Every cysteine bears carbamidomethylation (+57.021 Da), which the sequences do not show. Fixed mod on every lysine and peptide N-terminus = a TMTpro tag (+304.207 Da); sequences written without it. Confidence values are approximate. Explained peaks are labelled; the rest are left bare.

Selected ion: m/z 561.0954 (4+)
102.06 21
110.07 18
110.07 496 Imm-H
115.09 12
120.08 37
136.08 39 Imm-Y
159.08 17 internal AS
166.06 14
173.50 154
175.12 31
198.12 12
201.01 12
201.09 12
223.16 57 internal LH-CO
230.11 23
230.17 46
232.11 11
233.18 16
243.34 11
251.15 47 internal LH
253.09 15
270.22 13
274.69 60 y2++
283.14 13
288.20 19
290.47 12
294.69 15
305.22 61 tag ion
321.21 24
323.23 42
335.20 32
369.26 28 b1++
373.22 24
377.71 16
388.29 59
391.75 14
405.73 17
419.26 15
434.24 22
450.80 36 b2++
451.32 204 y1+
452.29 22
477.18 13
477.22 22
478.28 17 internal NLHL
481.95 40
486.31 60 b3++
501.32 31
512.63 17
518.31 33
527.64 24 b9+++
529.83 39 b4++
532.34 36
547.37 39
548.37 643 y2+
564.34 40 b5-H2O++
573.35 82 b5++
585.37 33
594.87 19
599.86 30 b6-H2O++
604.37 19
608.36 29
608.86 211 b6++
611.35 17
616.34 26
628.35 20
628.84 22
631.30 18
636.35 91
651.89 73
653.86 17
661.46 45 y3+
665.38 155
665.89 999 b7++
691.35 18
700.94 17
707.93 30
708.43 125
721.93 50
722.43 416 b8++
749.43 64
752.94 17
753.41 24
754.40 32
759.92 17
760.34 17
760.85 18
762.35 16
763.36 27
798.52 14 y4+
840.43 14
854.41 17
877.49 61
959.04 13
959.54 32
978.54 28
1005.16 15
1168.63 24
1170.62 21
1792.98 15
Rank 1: KYASSANLHLPK (0.99)
Modifications: only the fixed ones
Elemental formula: C84[13C]21H172N20[15N]6O26
Monoisotopic mass: 2240.3463 Da
Error: +2.8 ppm
Share of listed intensity explained: 62%
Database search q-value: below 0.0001
From protein: Alpha-1-antiproteinase (SERPINA1, P34955)
Precursor neutral mass: 2240.352 Da
Order not shown by the fragments: none

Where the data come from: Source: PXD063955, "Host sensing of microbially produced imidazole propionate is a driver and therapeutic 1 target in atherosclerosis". The biological source of the sample is Mus musculus. Protein digestion was performed with trypsin. Setup: Orbitrap Fusion, HCD.